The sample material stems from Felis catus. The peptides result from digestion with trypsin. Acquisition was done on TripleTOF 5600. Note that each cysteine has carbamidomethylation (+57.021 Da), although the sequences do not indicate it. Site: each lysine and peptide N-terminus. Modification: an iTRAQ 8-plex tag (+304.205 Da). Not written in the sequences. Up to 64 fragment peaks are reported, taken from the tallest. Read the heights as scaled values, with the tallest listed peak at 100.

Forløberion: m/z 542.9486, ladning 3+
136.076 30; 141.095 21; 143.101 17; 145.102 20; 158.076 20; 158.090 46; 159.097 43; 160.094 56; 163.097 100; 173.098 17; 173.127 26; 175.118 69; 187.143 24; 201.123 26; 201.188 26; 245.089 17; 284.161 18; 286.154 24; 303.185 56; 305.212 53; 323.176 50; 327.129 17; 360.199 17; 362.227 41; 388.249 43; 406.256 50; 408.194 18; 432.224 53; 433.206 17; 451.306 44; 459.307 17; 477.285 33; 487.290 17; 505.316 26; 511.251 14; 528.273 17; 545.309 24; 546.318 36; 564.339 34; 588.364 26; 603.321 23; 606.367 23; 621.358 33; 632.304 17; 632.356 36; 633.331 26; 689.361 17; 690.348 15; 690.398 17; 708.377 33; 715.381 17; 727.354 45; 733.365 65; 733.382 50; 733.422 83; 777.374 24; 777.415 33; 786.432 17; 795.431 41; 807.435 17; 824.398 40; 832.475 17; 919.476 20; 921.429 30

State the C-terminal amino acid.
Arginine, R.

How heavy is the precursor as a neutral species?
From (m/z − 1.00728) × 3 we get 1625.824 Da.

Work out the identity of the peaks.
158.09 y1-NH3
175.12 y1
286.15 y3-NH3
305.21 cleaved tag
406.26 b1
432.22 y4
528.27 y5-NH3
545.31 y5
546.32 b3-H2O
564.34 b3
621.36 b4
708.38 b5
715.38 y7-H2O
733.38 y7
777.42 b6-H2O
795.43 b6
919.48 y9

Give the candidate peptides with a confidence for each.
* TASGSSVTSLEGAR (confidence 99%)

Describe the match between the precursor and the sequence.
Taking 542.9582 as the calculated m/z, the error equals -17.7 ppm.

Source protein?
N-myc downstream-regulated gene 1 protein (NDRG1, A0ABI7WCY6), residues 377 to 390.

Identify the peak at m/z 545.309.
m/z 545.309 corresponds to y5, i.e. the last 5 residues (LEGAR), charge 1+.

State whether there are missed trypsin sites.
No site was missed.